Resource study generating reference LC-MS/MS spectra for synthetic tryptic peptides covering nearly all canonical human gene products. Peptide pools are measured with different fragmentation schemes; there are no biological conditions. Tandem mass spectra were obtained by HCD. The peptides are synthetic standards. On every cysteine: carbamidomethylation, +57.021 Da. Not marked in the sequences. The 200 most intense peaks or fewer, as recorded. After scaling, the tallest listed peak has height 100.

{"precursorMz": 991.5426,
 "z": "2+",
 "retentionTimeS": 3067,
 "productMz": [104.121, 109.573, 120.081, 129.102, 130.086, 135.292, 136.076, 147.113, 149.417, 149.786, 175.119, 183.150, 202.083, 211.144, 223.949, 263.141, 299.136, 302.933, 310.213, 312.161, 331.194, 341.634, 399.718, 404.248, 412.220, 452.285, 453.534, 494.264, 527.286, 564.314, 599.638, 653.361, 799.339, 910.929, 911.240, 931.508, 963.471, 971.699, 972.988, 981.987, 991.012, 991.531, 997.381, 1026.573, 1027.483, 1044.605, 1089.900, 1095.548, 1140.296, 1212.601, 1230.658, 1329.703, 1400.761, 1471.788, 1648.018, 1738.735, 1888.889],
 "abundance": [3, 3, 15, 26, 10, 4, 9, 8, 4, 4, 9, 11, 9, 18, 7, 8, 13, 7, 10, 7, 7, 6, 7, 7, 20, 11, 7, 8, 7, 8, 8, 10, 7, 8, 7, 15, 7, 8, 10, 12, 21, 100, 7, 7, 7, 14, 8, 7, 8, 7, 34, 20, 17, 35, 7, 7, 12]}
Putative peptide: SNPLVAAVGEIGLVEEKEK
Match probability: 99%
Theoretical neutral mass: 1981.0732 Da; Precursor error: -1.3 ppm; Intensity explained: 46%; Bonds covered: 11 of 18; Order taken from the database: S1-N2, G9-E10, G12-E16, K17-E18
What each peak is: 147.113 y1; 404.248 y3; 931.508 y8; 1044.605 y9; 1230.658 y11; 1329.703 y12; 1400.761 y13; 1471.788 y14; 202.083 b2; 299.136 b3; 412.220 b4; 653.361 b7; 129.102 y1-H2O; 130.086 y1-NH3; 1026.573 y9-H2O; 494.264 b5-NH3; 564.314 b6-H2O; 183.150 internal PL-CO; 211.144 internal PL; 310.213 internal PLV; 452.285 internal PLVAA